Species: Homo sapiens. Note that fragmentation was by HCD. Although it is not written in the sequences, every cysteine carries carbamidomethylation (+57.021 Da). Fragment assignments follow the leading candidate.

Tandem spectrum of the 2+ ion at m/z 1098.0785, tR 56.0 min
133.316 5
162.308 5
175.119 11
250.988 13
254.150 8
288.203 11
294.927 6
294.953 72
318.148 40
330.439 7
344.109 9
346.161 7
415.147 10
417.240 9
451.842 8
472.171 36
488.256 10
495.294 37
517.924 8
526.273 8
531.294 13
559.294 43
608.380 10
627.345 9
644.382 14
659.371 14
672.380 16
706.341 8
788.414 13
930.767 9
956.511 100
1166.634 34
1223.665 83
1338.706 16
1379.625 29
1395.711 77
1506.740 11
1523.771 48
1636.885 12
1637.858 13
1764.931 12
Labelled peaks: 175.119 [y1 +R] | 288.203 [y2 +L] | 417.240 [y3 +E] | 659.371 [y5 +LE] | 788.414 [y6 +E] | 956.511 [y8 +PA] | 1166.634 [y10 +PL] | 1223.665 [y11 +G] | 1338.706 [y12 +D] | 1395.711 [y13 +G] | 1523.771 [y14 +Q] | 1636.885 [y15 +L] | 1764.931 [y17 +GA] | 318.148 [b3 +GLM[+15.9949]] | 488.256 [b5 +LG] | 559.294 [b6 +A] | 672.380 [b7 +L] | 1506.740 [y14-17] | 254.150 [b3-64] | 495.294 [b6-64] | 608.380 [b7-64] | 531.294 [a6] | 644.382 [a7]
Best match: GLM[+15.9949]LGALQGDGPLPAELEELR (0.99)
Modified residues: oxidation on M3; Chemical formula: C95H159N25O32S; Calculated mass: 2194.1304 Da; Error: +5.5 ppm; Bond coverage: 15 of 20; Source protein: RUS family member 1 (RUSF1, Q96GQ5); Organism: Homo sapiens; Neutral mass: 2194.142 Da; Order not shown by the fragments: G1-M3, P12-L13, P14-A15, L17-E18